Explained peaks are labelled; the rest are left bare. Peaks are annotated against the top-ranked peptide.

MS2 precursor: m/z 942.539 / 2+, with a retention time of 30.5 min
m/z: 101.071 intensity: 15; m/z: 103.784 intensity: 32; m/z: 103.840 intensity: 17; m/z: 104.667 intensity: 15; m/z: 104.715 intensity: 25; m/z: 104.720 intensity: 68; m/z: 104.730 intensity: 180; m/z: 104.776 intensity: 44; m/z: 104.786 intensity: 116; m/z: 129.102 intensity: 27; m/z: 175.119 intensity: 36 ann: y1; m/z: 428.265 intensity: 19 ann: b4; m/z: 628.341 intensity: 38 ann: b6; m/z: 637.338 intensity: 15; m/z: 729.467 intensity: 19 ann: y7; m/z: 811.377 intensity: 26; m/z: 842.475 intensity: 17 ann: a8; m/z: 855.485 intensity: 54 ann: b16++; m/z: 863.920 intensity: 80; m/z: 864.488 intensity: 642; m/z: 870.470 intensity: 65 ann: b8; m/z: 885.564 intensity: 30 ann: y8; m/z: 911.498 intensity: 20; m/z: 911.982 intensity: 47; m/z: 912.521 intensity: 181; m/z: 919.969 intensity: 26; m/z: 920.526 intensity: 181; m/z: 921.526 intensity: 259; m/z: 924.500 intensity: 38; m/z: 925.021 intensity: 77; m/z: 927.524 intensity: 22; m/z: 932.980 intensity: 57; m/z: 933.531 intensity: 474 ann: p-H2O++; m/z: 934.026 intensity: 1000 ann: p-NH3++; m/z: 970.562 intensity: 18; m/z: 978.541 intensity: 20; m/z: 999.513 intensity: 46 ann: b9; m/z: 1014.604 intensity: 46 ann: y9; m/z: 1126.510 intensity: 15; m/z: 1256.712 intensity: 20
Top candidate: GLTRAELEERLGLLSAR [high]
Molecular formula: C80H142N26O26; Bonds covered: 6 of 16; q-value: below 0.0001; Observed mass: 1883.063 Da; Order taken from the database: G1-R4, A5-E6, L7-E8, L11-A16

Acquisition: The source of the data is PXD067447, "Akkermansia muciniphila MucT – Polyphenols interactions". The specimen is from Akkermansia muciniphila ATCC BAA-835. Digest: trypsin. Fragmentation: HCD; instrument: Orbitrap Exploris 480.